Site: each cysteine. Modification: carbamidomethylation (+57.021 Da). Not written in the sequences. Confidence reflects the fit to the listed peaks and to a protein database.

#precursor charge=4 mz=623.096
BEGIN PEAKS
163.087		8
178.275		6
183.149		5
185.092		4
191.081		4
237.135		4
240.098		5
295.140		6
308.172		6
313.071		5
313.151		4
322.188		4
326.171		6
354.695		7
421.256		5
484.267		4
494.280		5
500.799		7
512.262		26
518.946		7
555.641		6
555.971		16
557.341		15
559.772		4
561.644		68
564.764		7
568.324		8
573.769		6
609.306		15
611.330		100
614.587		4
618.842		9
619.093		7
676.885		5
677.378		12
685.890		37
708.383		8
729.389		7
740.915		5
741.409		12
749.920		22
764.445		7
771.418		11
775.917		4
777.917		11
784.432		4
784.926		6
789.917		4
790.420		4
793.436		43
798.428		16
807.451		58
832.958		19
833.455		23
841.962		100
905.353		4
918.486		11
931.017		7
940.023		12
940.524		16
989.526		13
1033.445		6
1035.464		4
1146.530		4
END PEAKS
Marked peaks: y8 2+ = 500.799, y9 2+ = 557.341, y11 2+ = 685.890, y12 2+ = 749.920, y13 2+ = 793.436, y14 2+ = 841.962, y14 3+ = 561.644, y16 2+ = 940.023, b1 = 191.081, b4 = 512.262, b5 = 611.330, b6 = 708.383, b6 2+ = 354.695, b7 = 807.451, y11-H2O 2+ = 676.885, y11-NH3 2+ = 677.378, y12-H2O 2+ = 740.915, y12-NH3 2+ = 741.409, y13-H2O 2+ = 784.432, y13-NH3 2+ = 784.926, y14-H2O 2+ = 832.958, y14-NH3 2+ = 833.455, y16-H2O 2+ = 931.017, a1 = 163.087, a4 = 484.267, parent-NH3 4+ = 618.842, int PS = 185.092, int HV = 237.135, int PSQ-H2O = 295.140, int AHV = 308.172, int PSQ = 313.151, int IAH = 322.188, int IAHV = 421.256, parent-NH3 4+ isotope = 619.093, y16 2+ isotope = 940.524
Match: [Carbamyl]-FIAHVPVPSQQEIEEALVRRK, 0.75

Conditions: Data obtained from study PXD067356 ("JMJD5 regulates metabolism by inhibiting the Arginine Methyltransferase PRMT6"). The study's record names Homo sapiens and Mus musculus. The study asks how the dioxygenase JMJD5 acts on its targets and identifies arginine hydroxylation of ISY1, which then inhibits PRMT6. These runs analyse ISY1 in the presence of wild-type or catalytically dead JMJD5, in triplicate, presumably to detect the JMJD5-dependent hydroxylation. Conditions of this sample: genotype: JMJD5 catalytically dead mutant. The digestion used trypsin. The peptide ions were fragmented by HCD; the mass spectrometer was Orbitrap Fusion Lumos.